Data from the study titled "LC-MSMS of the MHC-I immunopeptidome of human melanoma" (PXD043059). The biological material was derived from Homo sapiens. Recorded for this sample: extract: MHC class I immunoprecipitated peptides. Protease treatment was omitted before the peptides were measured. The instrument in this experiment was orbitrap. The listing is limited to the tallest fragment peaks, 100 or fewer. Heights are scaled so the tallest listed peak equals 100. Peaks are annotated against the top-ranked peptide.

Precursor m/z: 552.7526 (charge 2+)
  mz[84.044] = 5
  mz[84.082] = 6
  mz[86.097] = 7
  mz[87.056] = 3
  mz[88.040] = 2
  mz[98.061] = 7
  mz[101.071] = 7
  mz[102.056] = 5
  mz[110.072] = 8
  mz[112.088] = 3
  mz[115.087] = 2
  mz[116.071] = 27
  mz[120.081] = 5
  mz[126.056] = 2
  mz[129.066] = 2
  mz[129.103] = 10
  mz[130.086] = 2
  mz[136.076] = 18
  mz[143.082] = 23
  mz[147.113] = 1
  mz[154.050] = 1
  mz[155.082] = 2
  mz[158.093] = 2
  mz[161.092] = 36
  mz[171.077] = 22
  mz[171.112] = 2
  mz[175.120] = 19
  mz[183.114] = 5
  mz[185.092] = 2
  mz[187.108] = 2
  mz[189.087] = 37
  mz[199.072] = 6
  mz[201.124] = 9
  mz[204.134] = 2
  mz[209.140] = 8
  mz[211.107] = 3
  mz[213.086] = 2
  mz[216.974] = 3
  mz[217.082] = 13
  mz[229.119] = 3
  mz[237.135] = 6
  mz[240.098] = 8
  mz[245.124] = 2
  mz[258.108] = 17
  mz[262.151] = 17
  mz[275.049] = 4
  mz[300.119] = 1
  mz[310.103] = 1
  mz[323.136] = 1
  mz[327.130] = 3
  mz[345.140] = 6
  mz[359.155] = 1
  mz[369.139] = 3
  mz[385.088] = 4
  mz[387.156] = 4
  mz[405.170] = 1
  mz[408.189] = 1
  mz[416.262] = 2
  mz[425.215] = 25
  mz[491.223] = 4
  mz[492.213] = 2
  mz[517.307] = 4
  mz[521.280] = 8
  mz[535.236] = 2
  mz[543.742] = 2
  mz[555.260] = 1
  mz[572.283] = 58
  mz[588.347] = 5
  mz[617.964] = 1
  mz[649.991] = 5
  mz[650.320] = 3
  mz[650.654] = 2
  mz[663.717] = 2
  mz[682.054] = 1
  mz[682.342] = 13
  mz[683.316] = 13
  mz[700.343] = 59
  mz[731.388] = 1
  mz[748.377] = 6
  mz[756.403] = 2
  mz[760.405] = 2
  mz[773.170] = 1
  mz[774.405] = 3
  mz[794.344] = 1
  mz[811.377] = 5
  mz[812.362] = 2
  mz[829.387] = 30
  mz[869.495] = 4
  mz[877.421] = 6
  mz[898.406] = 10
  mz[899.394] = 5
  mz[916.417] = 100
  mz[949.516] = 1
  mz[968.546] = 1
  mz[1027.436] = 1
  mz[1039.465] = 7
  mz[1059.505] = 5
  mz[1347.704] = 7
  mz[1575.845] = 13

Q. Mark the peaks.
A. 175.120 [y1 +R], 262.151 [y2 +S], 425.215 [y3 +Y], 572.283 [y4 +F], 700.343 [y5 +Q], 829.387 [y6 +E], 916.417 [y7 +S], 189.087 [b2 +ST], 158.093 [y1-NH3], 245.124 [y2-NH3], 408.189 [y3-NH3], 555.260 [y4-NH3], 683.316 [y5-NH3], 811.377 [y6-H2O], 812.362 [y6-NH3], 898.406 [y7-H2O], 899.394 [y7-NH3], 171.077 [b2-H2O], 258.108 [b3-H2O], 387.156 [b4-H2O], 161.092 [a2], 543.742 [parent-H2O++], 199.072 [internal SE-H2O], 217.082 [internal SE], 327.130 [internal SEQ-H2O], 345.140 [internal SEQ], 492.213 [internal SEQF], 84.044 [immonium E-H2O], 101.071 [immonium Q], 102.056 [immonium E], 112.088 [immonium R-NH3], 120.081 [immonium F], 136.076 [immonium Y]

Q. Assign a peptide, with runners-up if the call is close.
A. STSEQFYSR [99%]

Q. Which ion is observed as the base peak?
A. The signal at m/z 916.417 corresponds to y7, namely the last 7 residues (SEQFYSR), charge 1+.

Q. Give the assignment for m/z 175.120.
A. m/z 175.120 is identified as y1, representing the last residue (R), charge 1+.